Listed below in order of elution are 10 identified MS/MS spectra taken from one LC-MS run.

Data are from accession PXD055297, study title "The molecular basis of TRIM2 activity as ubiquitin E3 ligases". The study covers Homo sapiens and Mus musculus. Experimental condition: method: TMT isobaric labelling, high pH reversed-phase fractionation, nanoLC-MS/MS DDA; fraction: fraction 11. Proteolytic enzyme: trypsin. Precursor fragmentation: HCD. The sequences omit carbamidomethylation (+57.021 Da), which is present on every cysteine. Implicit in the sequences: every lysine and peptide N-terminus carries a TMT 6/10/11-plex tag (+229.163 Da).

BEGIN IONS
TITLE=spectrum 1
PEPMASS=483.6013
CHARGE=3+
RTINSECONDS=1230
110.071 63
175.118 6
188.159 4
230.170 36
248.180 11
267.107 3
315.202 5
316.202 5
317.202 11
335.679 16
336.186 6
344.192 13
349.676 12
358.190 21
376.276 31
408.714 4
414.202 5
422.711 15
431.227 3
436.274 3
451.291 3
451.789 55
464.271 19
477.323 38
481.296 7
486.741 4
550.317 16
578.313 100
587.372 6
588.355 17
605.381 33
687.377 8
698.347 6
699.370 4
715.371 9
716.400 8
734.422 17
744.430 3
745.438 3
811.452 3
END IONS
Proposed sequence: SFNHEQTK - 0.99
Order not fixed by the main ion series: none
Explained peaks: 110.071 Imm-H, 230.170 tag ion, 267.107 int. HE, 317.202 b1, 349.676 b4-NH3++, 358.190 b4++, 376.276 y1, 414.202 b5-NH3++, 422.711 b5++, 436.274 a2, 464.271 b2, 477.323 y2, 486.741 b6++, 550.317 a3, 578.313 b3, 587.372 y3-H2O, 588.355 y3-NH3, 605.381 y3, 687.377 a4, 698.347 b4-NH3, 715.371 b4, 734.422 y4

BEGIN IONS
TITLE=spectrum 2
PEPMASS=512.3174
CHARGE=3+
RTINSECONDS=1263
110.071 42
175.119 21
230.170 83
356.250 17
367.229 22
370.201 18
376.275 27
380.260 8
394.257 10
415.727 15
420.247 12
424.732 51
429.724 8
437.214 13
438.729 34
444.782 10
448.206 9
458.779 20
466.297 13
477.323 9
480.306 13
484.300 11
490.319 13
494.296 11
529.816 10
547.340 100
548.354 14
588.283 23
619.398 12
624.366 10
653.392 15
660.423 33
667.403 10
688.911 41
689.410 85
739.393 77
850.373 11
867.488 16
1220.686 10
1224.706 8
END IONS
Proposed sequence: AKEEAATK - 0.90
Source protein: DNA (cytosine-5)-methyltransferase 1 (Dnmt1, P13864) | Order not fixed by the main ion series: A1-E3
Explained peaks: 230.170 tag ion, 376.275 y1, 394.257 b3++, 458.779 b4++, 477.323 y2, 494.296 b5++, 529.816 b6++, 548.354 y3, 619.398 y4

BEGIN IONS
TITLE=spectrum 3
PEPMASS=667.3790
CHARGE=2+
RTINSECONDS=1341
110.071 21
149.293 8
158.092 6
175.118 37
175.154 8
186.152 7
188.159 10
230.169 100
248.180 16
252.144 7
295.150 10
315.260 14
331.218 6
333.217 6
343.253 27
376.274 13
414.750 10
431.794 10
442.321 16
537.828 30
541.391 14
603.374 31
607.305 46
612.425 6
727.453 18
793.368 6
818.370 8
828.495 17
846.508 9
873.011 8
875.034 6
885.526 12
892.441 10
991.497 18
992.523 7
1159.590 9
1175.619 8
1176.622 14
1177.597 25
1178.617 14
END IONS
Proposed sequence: LVVADTGHHR - 0.99
Source protein: NHL repeat-containing protein 2 (Nhlrc2, Q8BZW8) | Order not fixed by the main ion series: none
Explained peaks: 110.071 Imm-H, 158.092 y1-NH3, 175.118 y1, 230.169 tag ion, 295.150 y2-NH3, 315.260 a1, 343.253 b1, 442.321 b2, 541.391 b3, 607.305 y5, 612.425 b4, 727.453 b5, 793.368 y7, 828.495 b6, 885.526 b7, 892.441 y8, 991.497 y9

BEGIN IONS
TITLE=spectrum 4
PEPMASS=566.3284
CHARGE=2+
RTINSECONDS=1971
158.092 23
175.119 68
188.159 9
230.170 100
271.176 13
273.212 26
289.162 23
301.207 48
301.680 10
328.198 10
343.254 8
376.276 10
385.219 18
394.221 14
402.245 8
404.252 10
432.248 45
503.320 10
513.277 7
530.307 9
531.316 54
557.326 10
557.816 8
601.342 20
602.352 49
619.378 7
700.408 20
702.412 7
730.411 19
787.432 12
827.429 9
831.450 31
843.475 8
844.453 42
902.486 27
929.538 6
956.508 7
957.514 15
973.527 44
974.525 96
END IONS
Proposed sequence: AMVAQGGLR - 0.99
Source protein: DNA mismatch repair protein Msh6 (Msh6, P54276) | Order not fixed by the main ion series: none
Explained peaks: 158.092 y1-NH3, 175.119 y1, 230.170 tag ion, 271.176 y2-NH3, 273.212 a1, 301.207 b1, 328.198 y3-NH3, 385.219 y4-NH3, 402.245 y4, 404.252 a2, 432.248 b2, 503.320 a3, 513.277 y5-NH3, 530.307 y5, 531.316 b3, 557.326 prec-H2O++, 557.816 prec-NH3++, 601.342 y6, 602.352 b4, 700.408 y7, 702.412 a5, 730.411 b5, 787.432 b6, 827.429 b7-NH3, 831.450 y8, 844.453 b7

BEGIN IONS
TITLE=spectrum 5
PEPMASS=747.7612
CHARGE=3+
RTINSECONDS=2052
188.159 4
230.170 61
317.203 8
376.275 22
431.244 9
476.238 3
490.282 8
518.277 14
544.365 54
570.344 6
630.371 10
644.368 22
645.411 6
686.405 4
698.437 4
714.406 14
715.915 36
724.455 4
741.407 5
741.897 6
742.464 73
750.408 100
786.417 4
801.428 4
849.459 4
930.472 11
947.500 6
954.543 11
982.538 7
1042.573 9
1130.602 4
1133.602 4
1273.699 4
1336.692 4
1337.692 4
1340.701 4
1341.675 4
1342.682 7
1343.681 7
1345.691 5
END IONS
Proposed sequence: SNSPVSEKPDPTPAK - 0.99
Source protein: Protein kinase C binding protein 1 (Zmynd8, Q80Y82) | Order not fixed by the main ion series: P4-S6, P9-D10, P13-A14
Explained peaks: 230.170 tag ion, 317.203 b1, 376.275 y1, 431.244 b2, 490.282 a3, 518.277 b3, 544.365 y3, 570.344 int. KPD, 644.368 b8++, 645.411 y4, 724.455 y5-H2O, 741.407 b10-H2O++, 741.897 b10-NH3++, 742.464 y5, 750.408 b10++, 801.428 b6, 849.459 b12++, 930.472 b7, 954.543 y7

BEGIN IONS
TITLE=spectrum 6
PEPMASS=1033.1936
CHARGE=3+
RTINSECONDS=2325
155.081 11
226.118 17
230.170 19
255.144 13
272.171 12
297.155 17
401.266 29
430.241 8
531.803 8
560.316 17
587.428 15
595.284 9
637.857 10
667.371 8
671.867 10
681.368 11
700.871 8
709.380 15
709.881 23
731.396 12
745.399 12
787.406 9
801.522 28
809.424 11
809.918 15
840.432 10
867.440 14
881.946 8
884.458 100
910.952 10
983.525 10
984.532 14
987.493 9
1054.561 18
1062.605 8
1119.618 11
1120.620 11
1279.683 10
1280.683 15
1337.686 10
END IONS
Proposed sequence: KVDCTGPGSGAEGSGPGAAVPGGSGVGTPR - 0.90
Source protein: TATA-box binding protein associated factor 4 (Taf4, E9QAP7) | Order not fixed by the main ion series: V2-D3, C4-T5, P7-G10, A11-E12, G13-G15, P16-A18, G22-V26, G27-T28, P29-R30
Explained peaks: 155.081 int. GP, 226.118 int. PGA, 230.170 tag ion, 255.144 y2-NH3, 272.171 y2, 297.155 int. PGAA, 401.266 b3++, 430.241 y4, 531.803 b5++, 560.316 b6++, 587.428 b1, 671.867 b9-H2O++, 700.871 b10-NH3++, 709.380 b10++, 709.881 b10++ M+1, 787.406 y9, 801.522 b3, 809.424 b12++, 809.918 b12++ M+1, 867.440 y10-NH3, 884.458 y10, 983.525 y11, 1054.561 y12, 1062.605 b5, 1119.618 b6, 1120.620 b6 M+1, 1279.683 y15, 1280.683 y15 M+1

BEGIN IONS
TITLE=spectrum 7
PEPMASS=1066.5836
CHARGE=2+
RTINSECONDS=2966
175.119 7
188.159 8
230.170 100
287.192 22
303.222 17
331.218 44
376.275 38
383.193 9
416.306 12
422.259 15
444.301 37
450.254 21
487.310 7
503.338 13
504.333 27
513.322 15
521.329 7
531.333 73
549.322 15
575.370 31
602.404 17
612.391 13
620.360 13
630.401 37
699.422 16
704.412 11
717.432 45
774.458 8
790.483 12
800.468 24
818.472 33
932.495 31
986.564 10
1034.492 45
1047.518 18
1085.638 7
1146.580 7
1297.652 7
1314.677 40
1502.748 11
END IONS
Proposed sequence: TLSVSTPAVDNNEAQK - 0.99
Source protein: RNA-binding protein 26 (Rbm26, Q6NZN0) | Order not fixed by the main ion series: P7-A8
Explained peaks: 230.170 tag ion, 303.222 a1, 331.218 b1, 376.275 y1, 383.193 int. PAVD, 416.306 a2, 444.301 b2, 487.310 y2-NH3, 503.338 a3, 504.333 y2, 513.322 b3-H2O, 531.333 b3, 575.370 y3, 602.404 a4, 612.391 b4-H2O, 630.401 b4, 699.422 b5-H2O, 704.412 y4, 717.432 b5, 790.483 a6, 800.468 b6-H2O, 818.472 b6, 932.495 y6, 986.564 b8, 1047.518 y7, 1085.638 b9, 1297.652 y10-NH3, 1314.677 y10, 1502.748 y12

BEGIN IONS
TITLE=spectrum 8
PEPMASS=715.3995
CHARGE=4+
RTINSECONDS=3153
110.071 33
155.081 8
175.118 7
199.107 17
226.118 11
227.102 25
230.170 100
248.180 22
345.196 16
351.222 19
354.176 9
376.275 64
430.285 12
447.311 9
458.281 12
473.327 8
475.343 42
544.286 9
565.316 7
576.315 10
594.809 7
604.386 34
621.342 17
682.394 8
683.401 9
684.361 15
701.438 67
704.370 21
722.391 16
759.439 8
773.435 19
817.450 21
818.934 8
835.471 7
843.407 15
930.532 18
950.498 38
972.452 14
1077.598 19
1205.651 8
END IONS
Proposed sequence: DIYTIDHTKPTPESTPEVK - 0.99
Source protein: Lysine-specific demethylase 4C (Kdm4c, Q8VCD7) | Order not fixed by the main ion series: P10-T15
Explained peaks: 110.071 Imm-H, 199.107 int. PT, 227.102 int. PE, 230.170 tag ion, 345.196 b1, 351.222 y4++, 376.275 y1, 430.285 a2, 458.281 b2, 475.343 y2, 544.286 b7++, 594.809 b8++, 604.386 y3, 621.342 b3, 701.438 y4, 722.391 b4, 773.435 b9++, 835.471 b5, 950.498 b6

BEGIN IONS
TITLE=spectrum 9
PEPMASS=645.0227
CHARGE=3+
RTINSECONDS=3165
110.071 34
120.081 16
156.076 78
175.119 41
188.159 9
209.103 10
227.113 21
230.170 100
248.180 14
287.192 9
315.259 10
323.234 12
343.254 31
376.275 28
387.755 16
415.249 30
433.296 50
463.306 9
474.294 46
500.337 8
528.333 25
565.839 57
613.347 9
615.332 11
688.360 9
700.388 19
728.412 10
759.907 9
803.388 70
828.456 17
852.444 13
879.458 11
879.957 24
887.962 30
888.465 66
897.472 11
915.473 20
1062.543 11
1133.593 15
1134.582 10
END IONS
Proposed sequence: GQLCDLNEELKR - 0.99
Order not fixed by the main ion series: L6-E8, L10-K11
Explained peaks: 175.119 y1, 230.170 tag ion, 287.192 b1, 323.234 y3++, 387.755 y4++, 415.249 b2, 500.337 a3, 528.333 b3, 565.839 y7++, 688.360 b4, 759.907 y10++, 803.388 b5

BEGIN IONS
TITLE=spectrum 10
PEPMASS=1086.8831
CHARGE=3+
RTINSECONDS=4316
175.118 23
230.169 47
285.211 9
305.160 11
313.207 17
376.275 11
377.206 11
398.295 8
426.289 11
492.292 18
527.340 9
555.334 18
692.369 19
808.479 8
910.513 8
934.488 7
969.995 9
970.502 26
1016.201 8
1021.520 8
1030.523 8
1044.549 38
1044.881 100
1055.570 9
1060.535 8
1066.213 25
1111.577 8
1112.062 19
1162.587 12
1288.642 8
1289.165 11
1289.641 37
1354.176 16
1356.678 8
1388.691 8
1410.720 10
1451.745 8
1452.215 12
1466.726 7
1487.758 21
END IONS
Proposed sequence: M[+15.9949]LEM[+15.9949]GITGPEGHVLSRPEELEAEAVFR - 0.90
Order not fixed by the main ion series: L2-T7, G8-E10, G11-R16, P17-E19, L20-E21, A22-E23, A24-F26
Explained peaks: 175.118 y1, 230.169 tag ion, 305.160 y2-NH3, 377.206 b1, 426.289 b2-CH4SO, 492.292 y4, 555.334 b3-CH4SO, 692.369 y6, 934.488 y8, 969.995 y17++, 1111.577 y20++, 1289.641 y11